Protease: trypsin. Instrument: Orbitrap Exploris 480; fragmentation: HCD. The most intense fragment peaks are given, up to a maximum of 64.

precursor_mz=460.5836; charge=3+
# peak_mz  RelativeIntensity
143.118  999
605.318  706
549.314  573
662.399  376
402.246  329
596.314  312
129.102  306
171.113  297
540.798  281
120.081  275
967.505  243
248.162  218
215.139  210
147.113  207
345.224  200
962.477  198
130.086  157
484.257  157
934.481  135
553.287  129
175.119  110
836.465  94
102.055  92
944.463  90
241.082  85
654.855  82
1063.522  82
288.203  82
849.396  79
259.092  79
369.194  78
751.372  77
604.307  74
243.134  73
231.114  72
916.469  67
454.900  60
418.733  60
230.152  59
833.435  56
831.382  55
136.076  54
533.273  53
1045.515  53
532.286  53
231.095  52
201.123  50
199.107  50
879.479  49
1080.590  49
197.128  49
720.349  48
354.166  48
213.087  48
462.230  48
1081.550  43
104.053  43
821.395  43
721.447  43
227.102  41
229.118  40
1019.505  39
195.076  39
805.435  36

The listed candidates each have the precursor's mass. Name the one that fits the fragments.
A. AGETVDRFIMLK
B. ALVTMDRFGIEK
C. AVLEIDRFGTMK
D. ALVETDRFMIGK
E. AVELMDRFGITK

Choice E (AVELMDRFGITK). Matched b and y ions stand at 2 for A, 3 for B, 6 for C, 5 for D and 14 for E.

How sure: high
Peak annotations:
102.055 immonium E
104.053 immonium M
120.081 immonium F
129.102 y(1)-18
130.086 y(1)-17
143.118 a(2)
147.113 y(1)
171.113 b(2)
197.128 int IT-18
201.123 y(4)-17^2
215.139 int IT
229.118 int VE
230.152 y(2)-18
243.134 int EL
248.162 y(2)
418.733 y(7)^2
484.257 y(8)^2
532.286 y(9)-17^2
540.798 y(9)^2
596.314 y(10)-18^2
605.318 y(10)^2
654.855 y(11)^2
721.447 y(6)
836.465 y(7)
934.481 a(8)
944.463 b(8)-18
962.477 b(8)
967.505 y(8)
1019.505 b(9)
1080.590 y(9)